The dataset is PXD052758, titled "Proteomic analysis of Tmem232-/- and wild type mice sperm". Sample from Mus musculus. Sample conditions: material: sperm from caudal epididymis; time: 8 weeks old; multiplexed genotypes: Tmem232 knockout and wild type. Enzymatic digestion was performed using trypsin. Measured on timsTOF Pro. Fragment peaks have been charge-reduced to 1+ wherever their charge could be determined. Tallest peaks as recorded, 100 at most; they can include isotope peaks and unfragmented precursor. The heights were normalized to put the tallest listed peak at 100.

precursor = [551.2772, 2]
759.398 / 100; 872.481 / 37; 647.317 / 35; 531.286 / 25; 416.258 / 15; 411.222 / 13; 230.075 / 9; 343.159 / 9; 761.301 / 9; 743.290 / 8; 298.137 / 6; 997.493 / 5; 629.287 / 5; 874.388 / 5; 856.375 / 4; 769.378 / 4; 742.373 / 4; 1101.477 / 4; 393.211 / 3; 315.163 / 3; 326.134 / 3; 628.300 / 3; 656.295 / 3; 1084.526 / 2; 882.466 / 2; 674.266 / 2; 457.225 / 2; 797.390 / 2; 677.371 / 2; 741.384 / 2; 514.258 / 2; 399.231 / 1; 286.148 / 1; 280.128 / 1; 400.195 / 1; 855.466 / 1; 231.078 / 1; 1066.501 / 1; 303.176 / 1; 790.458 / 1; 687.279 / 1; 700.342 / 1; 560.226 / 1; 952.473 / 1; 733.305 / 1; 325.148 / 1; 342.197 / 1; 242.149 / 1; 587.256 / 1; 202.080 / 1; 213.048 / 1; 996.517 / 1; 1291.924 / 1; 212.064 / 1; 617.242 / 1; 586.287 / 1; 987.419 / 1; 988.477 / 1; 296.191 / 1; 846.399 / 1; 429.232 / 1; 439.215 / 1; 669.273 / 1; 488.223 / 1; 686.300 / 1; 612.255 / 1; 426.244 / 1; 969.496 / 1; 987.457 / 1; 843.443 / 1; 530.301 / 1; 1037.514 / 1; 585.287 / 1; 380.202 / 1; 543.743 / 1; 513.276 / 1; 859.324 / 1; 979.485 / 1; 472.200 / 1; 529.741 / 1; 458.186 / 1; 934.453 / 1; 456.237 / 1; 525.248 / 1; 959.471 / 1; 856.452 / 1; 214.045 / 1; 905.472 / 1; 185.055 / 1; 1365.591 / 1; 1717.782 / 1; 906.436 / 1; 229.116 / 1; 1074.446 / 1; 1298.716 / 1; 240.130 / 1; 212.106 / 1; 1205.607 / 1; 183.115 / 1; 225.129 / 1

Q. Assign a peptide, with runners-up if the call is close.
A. {"DNLIDDLQR": 0.99}

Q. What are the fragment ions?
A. y6 = 759.398; y7 = 872.481; y4 = 531.286; y3 = 416.258; b2 = 230.075; b3 = 343.159; y5-NH3 = 629.287; y6-NH3 = 742.373; a3 = 315.163; b3-NH3 = 326.134; y5-H2O = 628.300; internal LIDD = 457.225; y6-H2O = 741.384; y4-NH3 = 514.258; y3-NH3 = 399.231; y2-NH3 = 286.148; b2 M+1 = 231.078; y2 = 303.176; b3-H2O = 325.148; internal LQ = 242.149; a2 = 202.080; b2-NH3 = 213.048; b2-H2O = 212.064; b4-NH3 = 439.215; b6-NH3 = 669.273; b6 = 686.300; y8-NH3 = 969.496; y6++ = 380.202; y4-H2O = 513.276; internal DDLQ = 472.200; internal ID = 229.116

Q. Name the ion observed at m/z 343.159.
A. The ion at m/z 343.159 is b3, corresponding to the first 3 residues (DNL), charge 1+.

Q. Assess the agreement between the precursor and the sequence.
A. Calculated m/z: 551.2804; error: -5.8 ppm.

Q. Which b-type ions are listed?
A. b2, b3 and b6.

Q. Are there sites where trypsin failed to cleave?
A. No.